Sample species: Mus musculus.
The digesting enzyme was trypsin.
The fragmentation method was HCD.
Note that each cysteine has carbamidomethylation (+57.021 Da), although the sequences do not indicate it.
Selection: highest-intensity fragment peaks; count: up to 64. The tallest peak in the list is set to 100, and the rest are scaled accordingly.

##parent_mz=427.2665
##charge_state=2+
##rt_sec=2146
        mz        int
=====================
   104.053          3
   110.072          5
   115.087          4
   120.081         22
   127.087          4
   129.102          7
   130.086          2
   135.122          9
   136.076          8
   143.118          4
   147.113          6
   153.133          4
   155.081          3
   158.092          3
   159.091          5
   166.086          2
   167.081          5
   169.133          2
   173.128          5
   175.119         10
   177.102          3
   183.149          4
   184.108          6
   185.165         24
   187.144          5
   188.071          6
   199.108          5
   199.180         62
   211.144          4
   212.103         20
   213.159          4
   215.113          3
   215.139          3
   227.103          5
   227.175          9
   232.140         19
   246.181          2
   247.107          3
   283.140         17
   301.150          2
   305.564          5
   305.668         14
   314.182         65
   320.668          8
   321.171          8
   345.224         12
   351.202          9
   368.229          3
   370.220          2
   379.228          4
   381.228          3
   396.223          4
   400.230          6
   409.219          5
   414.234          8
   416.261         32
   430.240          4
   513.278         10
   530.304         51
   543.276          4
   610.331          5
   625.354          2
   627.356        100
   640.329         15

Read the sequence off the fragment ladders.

The neutral mass is 852.518 Da for the 2+ precursor at m/z 427.2665.

y ladder from the C-terminus, baseline water + proton = 19.018:
y1 175.119: +156.101 = R
y2 232.140: +57.021 = G
y3 345.224: +113.084 = L/I
y4 416.261: +71.037 = A
y5 530.304: +114.043 = N
y6 627.356: +97.052 = P
Step from the final y ion to the whole peptide (MH+): 226.17 = possibly L/I + L/I

Combined: [226.17 Da]PNALGR. These steps give only the mass of each gap. L = Leu or Ile.

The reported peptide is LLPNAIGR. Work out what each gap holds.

226.17: LL, 226.168 by calculation
Peptide mass: 852.518 Da (calculated).

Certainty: confident, 99%
Fragment matches:
y1-NH3	158.09
y1	175.12
LP-CO internal	183.15
PN-CO internal	184.11
a2	199.18
LP internal	211.14
PN internal	212.10
y2-NH3	215.11
b2	227.18
y2	232.14
PNA internal	283.14
y6-NH3++	305.67
y6++	314.18
y3	345.22
LPNA internal	396.22
y4	416.26
y5-NH3	513.28
y5	530.30
y6-NH3	610.33
y6	627.36